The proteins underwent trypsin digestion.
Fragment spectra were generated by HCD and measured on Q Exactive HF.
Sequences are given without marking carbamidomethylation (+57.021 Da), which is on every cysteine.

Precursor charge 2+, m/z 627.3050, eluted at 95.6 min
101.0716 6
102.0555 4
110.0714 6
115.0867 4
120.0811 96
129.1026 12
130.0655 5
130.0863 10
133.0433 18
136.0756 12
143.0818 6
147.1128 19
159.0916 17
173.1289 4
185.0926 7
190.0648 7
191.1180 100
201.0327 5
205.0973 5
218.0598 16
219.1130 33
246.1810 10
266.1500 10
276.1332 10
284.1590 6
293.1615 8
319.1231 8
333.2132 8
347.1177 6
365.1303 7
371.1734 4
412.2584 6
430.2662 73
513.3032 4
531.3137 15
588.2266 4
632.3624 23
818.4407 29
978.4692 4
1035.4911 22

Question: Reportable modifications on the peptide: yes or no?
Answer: No reportable modification.

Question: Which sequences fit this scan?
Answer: AFGCWTTPSVK (secure)

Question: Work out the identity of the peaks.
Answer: a2 = 191.12, F immonium = 120.08, y4 = 430.27, b2 = 219.11, y7 = 818.44, y6 = 632.36, y9 = 1035.49, y1 = 147.11, C(cam) immonium = 133.04, W immonium = 159.09, GC internal = 218.06, y5 = 531.31, y1-H2O = 129.10, y2 = 246.18, y1-NH3 = 130.09, PSV-H2O internal = 266.15, b3 = 276.13, y3 = 333.21, CW-CO internal = 319.12, PS internal = 185.09, GC-CO internal = 190.06, FGC internal = 365.13, PSV internal = 284.16, y4-H2O = 412.26, CW internal = 347.12, FG internal = 205.10, y8 = 978.47, y5-H2O = 513.30

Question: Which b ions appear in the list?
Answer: b2 and b3.

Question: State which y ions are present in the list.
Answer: y1, y2, y3, y4, y5, y6, y7, y8 and y9.

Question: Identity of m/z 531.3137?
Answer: At m/z 531.3137: y5, corresponding to the last 5 residues (TPSVK), charge 1+.

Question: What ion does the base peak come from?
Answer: You are looking at a2 at m/z 191.1180, which corresponds to the first 2 residues (AF), charge 1+, minus CO.